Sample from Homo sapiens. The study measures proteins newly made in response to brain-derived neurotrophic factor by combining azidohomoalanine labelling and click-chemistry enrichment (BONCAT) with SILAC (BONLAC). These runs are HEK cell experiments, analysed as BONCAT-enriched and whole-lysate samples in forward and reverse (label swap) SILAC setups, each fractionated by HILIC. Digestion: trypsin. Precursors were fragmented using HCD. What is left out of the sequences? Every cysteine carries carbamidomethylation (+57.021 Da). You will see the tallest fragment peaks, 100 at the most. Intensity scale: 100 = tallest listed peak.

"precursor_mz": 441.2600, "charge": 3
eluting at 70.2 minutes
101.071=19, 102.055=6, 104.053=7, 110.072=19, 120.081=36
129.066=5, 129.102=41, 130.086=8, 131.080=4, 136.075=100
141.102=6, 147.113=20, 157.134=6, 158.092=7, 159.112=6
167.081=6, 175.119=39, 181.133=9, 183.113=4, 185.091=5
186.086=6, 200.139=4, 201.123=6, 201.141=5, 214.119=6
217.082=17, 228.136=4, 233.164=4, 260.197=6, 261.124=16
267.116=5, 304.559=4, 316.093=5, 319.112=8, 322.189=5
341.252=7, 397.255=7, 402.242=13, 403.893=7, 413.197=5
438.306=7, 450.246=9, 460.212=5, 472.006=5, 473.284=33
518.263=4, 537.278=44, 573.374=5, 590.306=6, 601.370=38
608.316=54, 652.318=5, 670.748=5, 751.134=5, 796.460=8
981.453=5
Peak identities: imm. Y = 136.08, y5 = 608.32, y4 = 537.28, y1 = 175.12, b5 = 601.37, imm. F = 120.08, imm. Q = 101.07, int PY = 261.12, y3 = 450.25, y1-NH3 = 158.09, b3 = 341.25, b4 = 438.31, y5-H2O = 590.31, a5 = 573.37, y2 = 322.19
Best candidate: KVIPYIASQFR
Estimated confidence: 99%
Modified residues: none; Monoisotopic mass: 1320.7554 Da; Precursor neutral mass: 1320.758 Da; Order taken from the database: K1-I3